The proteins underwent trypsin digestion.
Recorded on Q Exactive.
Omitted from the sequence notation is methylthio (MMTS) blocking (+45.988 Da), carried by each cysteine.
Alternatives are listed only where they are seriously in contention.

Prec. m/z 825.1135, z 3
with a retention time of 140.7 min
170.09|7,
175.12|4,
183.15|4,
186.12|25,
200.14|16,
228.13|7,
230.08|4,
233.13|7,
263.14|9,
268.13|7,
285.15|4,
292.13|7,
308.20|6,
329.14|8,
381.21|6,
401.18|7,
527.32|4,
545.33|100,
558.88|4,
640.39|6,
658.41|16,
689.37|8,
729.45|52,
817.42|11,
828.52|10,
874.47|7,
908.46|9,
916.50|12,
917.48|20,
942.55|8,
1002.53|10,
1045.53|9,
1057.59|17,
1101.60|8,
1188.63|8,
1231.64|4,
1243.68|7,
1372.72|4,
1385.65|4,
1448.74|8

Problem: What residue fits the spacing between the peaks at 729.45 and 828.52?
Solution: The spacing of 99.07 matches valine (V), whose residue mass is 99.07.

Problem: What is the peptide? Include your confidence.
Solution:
* GKPPLFAYQVESVDNVAIPSTLK (prob. 99%)

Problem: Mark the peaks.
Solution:
- b(2), 186.12
- internal-QV-CO, 200.14
- internal-QV, 228.13
- internal-DN, 230.08
- internal-NVA, 285.15
- internal-YQ, 292.13
- internal-PPL, 308.20
- internal-VDN, 329.14
- y(5)-H2O, 527.32
- y(5), 545.33
- b(6), 640.39
- y(6), 658.41
- internal-PPLFAY, 689.37
- y(7), 729.45
- y(8), 828.52
- b(8), 874.47
- b(17)^2, 908.46
- y(17)^2, 917.48
- y(9), 942.55
- b(9), 1002.53
- y(10), 1057.59
- b(10), 1101.60
- y(12), 1243.68
- y(13), 1372.72

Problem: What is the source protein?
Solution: ATP-dependent RNA helicase DBP8 (DBP8, P38719), residues 206 to 228.

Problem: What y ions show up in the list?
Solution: y5, y6, y7, y8, y9, y10, y12, y13 and y17.

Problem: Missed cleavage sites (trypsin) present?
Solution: The peptide contains none.

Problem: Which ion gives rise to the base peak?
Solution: Ion: y(5). m/z: 545.33. Corresponds to the last 5 residues (PSTLK), charge 1+.